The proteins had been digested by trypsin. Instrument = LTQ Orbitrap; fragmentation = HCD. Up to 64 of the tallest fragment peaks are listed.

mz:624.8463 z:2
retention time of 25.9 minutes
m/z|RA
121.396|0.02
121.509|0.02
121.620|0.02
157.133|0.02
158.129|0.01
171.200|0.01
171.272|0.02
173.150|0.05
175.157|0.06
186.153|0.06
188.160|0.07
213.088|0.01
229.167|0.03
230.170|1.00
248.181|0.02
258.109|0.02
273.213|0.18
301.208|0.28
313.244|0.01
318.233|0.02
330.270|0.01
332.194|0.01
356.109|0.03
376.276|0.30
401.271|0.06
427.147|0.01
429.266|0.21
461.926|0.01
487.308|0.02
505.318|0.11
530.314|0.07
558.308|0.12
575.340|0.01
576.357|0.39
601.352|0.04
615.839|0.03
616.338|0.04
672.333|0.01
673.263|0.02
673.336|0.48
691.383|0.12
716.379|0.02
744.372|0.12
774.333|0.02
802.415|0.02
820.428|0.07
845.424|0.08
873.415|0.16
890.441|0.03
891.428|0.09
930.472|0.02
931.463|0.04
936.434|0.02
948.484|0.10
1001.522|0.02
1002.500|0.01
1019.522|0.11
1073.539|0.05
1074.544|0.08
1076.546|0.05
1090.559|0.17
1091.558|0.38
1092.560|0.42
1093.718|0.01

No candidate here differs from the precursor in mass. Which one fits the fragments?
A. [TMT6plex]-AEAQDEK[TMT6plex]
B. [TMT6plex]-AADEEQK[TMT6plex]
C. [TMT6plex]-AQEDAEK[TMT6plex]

Answer: C
Number of matched b and y ions: 6 for A, 4 for B and 12 for C.

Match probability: 99%
Peaks accounted for:
376.28 → y1
505.32 → y2
576.36 → y3
691.38 → y4
820.43 → y5
948.48 → y6
301.21 → b1
429.27 → b2
558.31 → b3
673.34 → b4
744.37 → b5
873.42 → b6
487.31 → y2-H2O
802.42 → y5-H2O
930.47 → y6-H2O
931.46 → y6-NH3
273.21 → a1
401.27 → a2
530.31 → a3
716.38 → a5
845.42 → a6
615.84 → p-H2O²⁺
616.34 → p-NH3²⁺
258.11 → int(QE)
230.17 → intact tag